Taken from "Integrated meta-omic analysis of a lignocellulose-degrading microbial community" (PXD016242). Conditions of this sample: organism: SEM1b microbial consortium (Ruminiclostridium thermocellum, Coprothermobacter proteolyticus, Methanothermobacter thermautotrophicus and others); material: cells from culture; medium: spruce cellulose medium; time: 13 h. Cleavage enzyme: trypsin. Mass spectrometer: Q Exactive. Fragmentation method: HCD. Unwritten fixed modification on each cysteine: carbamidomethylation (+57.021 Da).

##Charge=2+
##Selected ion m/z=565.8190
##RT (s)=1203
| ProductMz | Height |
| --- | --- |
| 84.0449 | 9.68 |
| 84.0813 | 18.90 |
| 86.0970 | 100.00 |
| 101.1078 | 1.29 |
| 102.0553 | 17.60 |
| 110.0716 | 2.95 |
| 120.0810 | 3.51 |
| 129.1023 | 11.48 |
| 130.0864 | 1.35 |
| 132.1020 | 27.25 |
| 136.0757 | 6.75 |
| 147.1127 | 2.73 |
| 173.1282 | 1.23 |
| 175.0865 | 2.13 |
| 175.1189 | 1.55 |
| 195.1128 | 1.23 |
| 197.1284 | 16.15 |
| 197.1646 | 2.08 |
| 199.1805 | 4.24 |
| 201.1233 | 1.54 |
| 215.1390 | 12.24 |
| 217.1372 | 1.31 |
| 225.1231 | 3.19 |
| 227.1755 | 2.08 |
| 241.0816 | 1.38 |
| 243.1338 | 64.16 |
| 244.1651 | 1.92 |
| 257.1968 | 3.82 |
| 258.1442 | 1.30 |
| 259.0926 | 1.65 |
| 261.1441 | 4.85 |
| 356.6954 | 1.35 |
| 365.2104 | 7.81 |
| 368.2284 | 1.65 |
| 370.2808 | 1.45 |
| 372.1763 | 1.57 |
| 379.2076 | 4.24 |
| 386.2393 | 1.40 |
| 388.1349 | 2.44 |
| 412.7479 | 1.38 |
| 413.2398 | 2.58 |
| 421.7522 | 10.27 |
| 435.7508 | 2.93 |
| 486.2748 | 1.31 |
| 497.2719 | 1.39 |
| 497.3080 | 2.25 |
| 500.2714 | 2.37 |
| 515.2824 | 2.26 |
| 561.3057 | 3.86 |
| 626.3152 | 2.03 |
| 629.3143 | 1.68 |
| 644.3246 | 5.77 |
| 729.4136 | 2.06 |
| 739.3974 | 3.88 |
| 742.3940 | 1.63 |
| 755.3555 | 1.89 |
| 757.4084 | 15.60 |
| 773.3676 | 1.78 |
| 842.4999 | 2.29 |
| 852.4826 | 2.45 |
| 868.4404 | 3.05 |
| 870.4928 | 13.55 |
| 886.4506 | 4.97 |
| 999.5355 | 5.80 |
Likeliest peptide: KKEEELLEI 99%
Modifications: none
Molecular formula: C50H87N11O18
Error: +0.3 ppm
Intensity explained: 73%
Bond coverage: 7 of 8
Protein match: Ribosome-recycling factor (frr, A0A1H2YE40)
Protein's organism: Tepidimicrobium xylanilyticum
Measured neutral mass: 1129.623 Da
Peak assignments: 84.0449 imm(E-H2O) | 84.0813 imm(K-NH3) | 86.0970 imm(L/I) | 101.1078 a1 | 102.0553 imm(E) | 132.1020 y1 | 199.1805 internal LL-CO | 227.1755 internal LL | 241.0816 internal EE-H2O | 243.1338 y2-H2O | 257.1968 b2 | 258.1442 b4^2+ | 259.0926 internal EE | 261.1441 y2 | 368.2284 b3-H2O | 372.1763 internal EEL | 379.2076 b6^2+ | 386.2393 b3 | 388.1349 internal EEE | 435.7508 b7^2+ | 497.2719 b4-H2O | 500.2714 b8^2+ | 515.2824 b4 | 626.3152 b5-H2O | 644.3246 b5 | 729.4136 a6 | 739.3974 b6-H2O | 757.4084 b6 | 842.4999 a7 | 852.4826 b7-H2O | 870.4928 b7 | 999.5355 b8